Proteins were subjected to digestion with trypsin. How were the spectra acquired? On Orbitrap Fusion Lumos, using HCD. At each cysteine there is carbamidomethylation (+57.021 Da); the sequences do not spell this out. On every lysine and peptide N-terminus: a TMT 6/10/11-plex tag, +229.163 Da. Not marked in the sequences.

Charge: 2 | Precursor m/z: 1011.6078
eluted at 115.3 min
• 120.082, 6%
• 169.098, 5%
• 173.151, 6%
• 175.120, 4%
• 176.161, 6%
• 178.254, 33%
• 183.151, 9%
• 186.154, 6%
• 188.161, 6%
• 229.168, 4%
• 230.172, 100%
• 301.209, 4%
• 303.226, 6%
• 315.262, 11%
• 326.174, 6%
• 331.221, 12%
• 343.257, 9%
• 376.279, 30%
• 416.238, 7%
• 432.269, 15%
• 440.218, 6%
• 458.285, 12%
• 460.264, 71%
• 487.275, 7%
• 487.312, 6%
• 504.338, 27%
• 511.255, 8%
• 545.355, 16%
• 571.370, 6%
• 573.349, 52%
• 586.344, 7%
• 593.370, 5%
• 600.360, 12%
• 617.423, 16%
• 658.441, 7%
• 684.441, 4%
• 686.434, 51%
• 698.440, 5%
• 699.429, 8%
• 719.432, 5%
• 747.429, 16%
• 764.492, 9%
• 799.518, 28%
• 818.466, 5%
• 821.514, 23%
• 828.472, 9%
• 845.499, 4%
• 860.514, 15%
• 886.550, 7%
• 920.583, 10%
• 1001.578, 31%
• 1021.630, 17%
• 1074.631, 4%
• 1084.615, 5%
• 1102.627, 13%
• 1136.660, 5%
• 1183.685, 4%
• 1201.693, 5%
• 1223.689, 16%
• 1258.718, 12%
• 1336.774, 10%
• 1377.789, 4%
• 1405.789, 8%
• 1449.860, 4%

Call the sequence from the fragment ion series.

Precursor (2+) at m/z 1011.6078: neutral mass 2021.201 Da.

y series (read from the C-terminus; start 19.018, water plus a proton):
y1 376.279: +357.261 = K(+229.16)
y2 504.338: +128.059 = Q
y3 617.423: +113.085 = L/I
y4 764.492: +147.069 = F
y5 821.514: +57.022 = G
y6 920.583: +99.069 = V
y7 1021.630: +101.047 = T
y8 1136.660: +115.030 = D
y9 1223.689: +87.029 = S
y10 1336.774: +113.085 = L/I
y11 1449.860: +113.086 = L/I
How far from the last y ion to MH+? 572.35 = a gap that this step does not resolve

b ladder, read from the N-terminal end, beginning with a proton (1.007):
b1 331.221: +330.214 = T with the terminal +229.16
b2 460.264: +129.043 = E
b3 573.349: +113.085 = L/I
b4 686.434: +113.085 = L/I
b5 799.518: +113.084 = L/I
b6 886.550: +87.032 = S
b7 1001.578: +115.028 = D
b8 1102.627: +101.049 = T
b9 1201.693: +99.066 = V
b10 1258.718: +57.025 = G
b11 1405.789: +147.071 = F
What remains between the final b ion and the whole peptide (MH+, less water)? 598.41 = a gap that this step does not resolve

The matched peptide reads TEILLSDTVGFIQK and has a calculated mass of 2021.181 Da. The steps do not tell L from I, so the letters chosen there are not shown by the ladders.

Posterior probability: 0.99
Fragment assignments:
376.28	y1
504.34	y2
617.42	y3
764.49	y4
821.51	y5
920.58	y6
1021.63	y7
1136.66	y8
1223.69	y9
1336.77	y10
1449.86	y11
331.22	b1
460.26	b2
573.35	b3
686.43	b4
799.52	b5
886.55	b6
1001.58	b7
1102.63	b8
1201.69	b9
1258.72	b10
1405.79	b11
487.31	y2-NH3
1084.62	b8-H2O
1183.69	b9-H2O
303.23	a1
432.27	a2
545.36	a3
658.44	a4
1074.63	a8
1377.79	a11
120.08	F immonium
230.17	cleaved tag